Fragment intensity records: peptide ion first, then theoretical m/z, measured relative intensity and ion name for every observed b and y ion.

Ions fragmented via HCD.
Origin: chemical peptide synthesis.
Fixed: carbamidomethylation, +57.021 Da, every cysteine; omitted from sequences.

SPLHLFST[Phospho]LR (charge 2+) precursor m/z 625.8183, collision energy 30
175.1190 47 y1
185.0921 48 b2
288.2030 100 y2
298.1761 18 b3
435.2350 73 b4
477.2339 40 y7^2+
533.7759 20 y8^2+
548.3191 76 b5
582.3022 15 y9^2+
695.3875 30 b6
703.3174 41 y5
782.4196 13 b7
816.4016 52 y6
953.4604 32 y7
1066.5446 16 y8

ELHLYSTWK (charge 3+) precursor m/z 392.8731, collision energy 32
147.1128 67 y1
243.1339 12 b2
261.1396 8 y4^2+
333.1921 100 y2
380.1928 29 b3
434.2398 58 y3
467.7427 12 y7^2+
493.2769 4 b4
521.2719 75 y4
684.3351 8 y5
797.4192 8 y6

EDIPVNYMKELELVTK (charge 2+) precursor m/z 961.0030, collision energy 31
147.1128 9 y1
245.0768 37 b2
248.1605 33 y2
347.2289 10 y3
358.1609 8 b3
455.2137 4 b4
460.3130 12 y4
554.2820 1 b5
589.3555 4 y5
684.3656 11 y11^2+
702.4396 6 y6
731.3502 2 b12^2+
733.8998 4 y12^2+
782.4262 100 y13^2+
838.9682 18 y14^2+
959.5771 12 y8
1090.6177 15 y9
1219.5664 2 b10
1253.6810 11 y10
1367.7239 12 y11
1461.6930 4 b12
1466.7924 5 y12
1563.8451 12 y13
1574.7771 1 b13